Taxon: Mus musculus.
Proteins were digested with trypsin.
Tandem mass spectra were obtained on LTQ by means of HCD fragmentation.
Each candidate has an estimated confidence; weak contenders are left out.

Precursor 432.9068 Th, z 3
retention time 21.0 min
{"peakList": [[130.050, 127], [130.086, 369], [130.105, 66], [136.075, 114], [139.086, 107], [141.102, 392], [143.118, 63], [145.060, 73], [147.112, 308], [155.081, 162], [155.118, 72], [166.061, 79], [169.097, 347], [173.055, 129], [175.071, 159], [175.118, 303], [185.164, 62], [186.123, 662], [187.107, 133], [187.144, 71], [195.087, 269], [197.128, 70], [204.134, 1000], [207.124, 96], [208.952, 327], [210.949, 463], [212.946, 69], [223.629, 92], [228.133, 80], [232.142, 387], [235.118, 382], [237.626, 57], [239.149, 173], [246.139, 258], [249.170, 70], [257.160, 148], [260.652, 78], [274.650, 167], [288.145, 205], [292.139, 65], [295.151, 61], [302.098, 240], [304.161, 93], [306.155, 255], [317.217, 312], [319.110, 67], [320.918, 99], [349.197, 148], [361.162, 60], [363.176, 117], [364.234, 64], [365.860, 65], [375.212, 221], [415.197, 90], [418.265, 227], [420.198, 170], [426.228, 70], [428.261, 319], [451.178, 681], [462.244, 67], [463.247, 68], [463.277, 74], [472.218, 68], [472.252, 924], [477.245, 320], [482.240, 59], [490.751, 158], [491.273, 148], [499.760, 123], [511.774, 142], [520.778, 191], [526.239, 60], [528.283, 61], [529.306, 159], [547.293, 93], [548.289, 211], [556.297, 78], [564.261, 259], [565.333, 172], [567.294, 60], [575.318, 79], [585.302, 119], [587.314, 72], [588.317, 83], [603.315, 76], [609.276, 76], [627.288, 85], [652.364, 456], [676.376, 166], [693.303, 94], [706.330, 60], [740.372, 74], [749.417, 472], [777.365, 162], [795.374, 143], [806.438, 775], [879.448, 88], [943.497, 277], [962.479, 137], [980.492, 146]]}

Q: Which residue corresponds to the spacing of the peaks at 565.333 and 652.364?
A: Gap of 87.031 observed, consistent with residue mass 87.032 for serine (S).

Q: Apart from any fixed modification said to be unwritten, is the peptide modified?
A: No.

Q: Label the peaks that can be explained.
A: y1 147.112, y2 204.134, y3 317.217, y4 418.265, y5 565.333, y6 652.364, y7 749.417, y7(2+) 375.212, y8 806.438, y9 943.497, y9(2+) 472.252, y10(2+) 520.778, y11(2+) 556.297, b2 186.123, b3 257.160, b5 491.273, b5(2+) 246.139, b6 548.289, b6(2+) 274.650, b9 879.448, b10 980.492, b10(2+) 490.751, b11(2+) 547.293, y1-NH3 130.086, y2-NH3 187.107, y9-H2O(2+) 463.247, y10-H2O(2+) 511.774, b2-NH3 169.097, b3-H2O 239.149, b5-NH3(2+) 237.626, b10-H2O 962.479, b10-NH3(2+) 482.240, b12-NH3(2+) 567.294, a5 463.277, internal-GP 155.081, internal-HG 195.087, internal-PH-CO 207.124, internal-PH 235.118, internal-PHG 292.139, internal-APH 306.155, internal-APHG 363.176, internal-PSFTIG 603.315

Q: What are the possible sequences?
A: GKAPHGPSFTIGK
ID confidence: 99%

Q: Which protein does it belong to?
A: Glutamate receptor ionotropic, NMDA 2A (Grin2a, P35436), residues 591 to 603.